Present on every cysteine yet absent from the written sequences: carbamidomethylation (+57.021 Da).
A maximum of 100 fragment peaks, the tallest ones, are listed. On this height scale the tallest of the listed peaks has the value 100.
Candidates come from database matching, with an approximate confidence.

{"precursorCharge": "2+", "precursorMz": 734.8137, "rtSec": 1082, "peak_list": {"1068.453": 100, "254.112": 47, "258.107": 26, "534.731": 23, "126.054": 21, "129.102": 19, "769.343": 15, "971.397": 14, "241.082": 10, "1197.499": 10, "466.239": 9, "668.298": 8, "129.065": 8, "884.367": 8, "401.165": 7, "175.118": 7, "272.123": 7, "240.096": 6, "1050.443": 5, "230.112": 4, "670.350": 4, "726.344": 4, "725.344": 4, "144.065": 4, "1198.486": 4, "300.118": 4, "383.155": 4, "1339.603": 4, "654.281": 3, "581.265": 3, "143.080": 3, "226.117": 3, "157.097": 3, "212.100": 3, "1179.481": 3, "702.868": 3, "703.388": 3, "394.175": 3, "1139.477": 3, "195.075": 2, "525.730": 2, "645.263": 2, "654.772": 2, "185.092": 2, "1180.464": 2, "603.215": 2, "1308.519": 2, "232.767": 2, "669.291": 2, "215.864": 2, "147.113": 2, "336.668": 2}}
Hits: {"(ac)-TQEPSDTSDYQR": "99%"}
Mods: acetylation on the N-terminus | Elemental formula: C59H89N17O27 | Precursor error: +1.0 ppm | Intensity explained: 75% | Bond coverage: 10 of 11 | Protein match: Uncharacterized protein C45G9.5 (C45G9.5, Q09278) | Location: 2-13 | Organism: Caenorhabditis elegans | Precursor neutral mass: 1467.613 Da
Assignments:
* 144.065 = b1
* 157.097 = int PS-CO
* 175.118 = y1
* 185.092 = int PS
* 230.112 = int QE-CO
* 240.096 = int QE-H2O
* 254.112 = b2-H2O
* 258.107 = int QE
* 272.123 = b2
* 300.118 = int PSD
* 383.155 = b3-H2O
* 401.165 = b3
* 466.239 = y3
* 525.730 = y9-H2O^2+
* 534.731 = y9^2+
* 581.265 = y4
* 654.281 = y11-H2O^2+
* 654.772 = y11-NH3^2+
* 668.298 = y5
* 769.343 = y6
* 884.367 = y7
* 971.397 = y8
* 1050.443 = y9-H2O
* 1068.453 = y9
* 1179.481 = y10-H2O
* 1180.464 = y10-NH3
* 1197.499 = y10
* 1308.519 = y11-NH3

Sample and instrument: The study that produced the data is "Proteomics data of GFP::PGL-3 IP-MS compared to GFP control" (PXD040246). Sampled organism(s): Caenorhabditis elegans. The sample: material: embryos; treatment: heat stress (26 °C); extract: GFP-Trap immunoprecipitation. Peptides were generated by digestion with trypsin. Instrument: Orbitrap Exploris 480, HCD.